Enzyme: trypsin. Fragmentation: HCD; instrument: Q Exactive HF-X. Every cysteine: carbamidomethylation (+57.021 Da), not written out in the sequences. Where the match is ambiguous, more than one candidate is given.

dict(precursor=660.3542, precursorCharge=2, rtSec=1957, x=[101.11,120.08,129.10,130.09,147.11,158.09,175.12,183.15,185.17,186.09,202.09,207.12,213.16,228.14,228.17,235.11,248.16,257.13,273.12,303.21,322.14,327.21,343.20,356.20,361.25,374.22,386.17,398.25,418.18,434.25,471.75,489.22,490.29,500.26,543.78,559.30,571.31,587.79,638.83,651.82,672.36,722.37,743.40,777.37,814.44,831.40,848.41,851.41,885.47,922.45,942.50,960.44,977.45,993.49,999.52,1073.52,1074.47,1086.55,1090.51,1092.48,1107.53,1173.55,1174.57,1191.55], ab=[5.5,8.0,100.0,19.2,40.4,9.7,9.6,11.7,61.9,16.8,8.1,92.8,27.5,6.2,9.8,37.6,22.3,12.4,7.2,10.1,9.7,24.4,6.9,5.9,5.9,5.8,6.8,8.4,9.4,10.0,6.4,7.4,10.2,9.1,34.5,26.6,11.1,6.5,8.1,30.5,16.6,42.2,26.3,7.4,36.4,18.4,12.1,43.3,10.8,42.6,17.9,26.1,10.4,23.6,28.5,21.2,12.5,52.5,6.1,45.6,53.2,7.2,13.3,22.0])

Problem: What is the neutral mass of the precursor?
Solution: It comes to 1318.694 Da, via (m/z − 1.00728) × 2.

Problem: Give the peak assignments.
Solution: 175.12 is y1, 374.22 is y3, 559.30 is y5, 722.37 is y6, 851.41 is y7, 922.45 is y8, 993.49 is y9, 1107.53 is y10, 213.16 is b2, 327.21 is b3, 398.25 is b4, 158.09 is y1-NH3, 1090.51 is y10-NH3, 185.17 is a2, 257.13 is int. NAA, 386.17 is int. NAAE

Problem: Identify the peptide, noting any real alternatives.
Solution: VINAAEYGQAQR
Conf.: high
Also possible: none in contention
Probable second peptide in the scan: SFSGGAAATHMGVK [z=2] - 147.11 is y1, 235.11 is b2, 322.14 is b3, 434.25 is y4, 571.31 is y5, 672.36 is y6, 743.40 is y7, 814.44 is y8, 885.47 is y9, 942.50 is y10, 999.52 is y11, 1086.55 is y12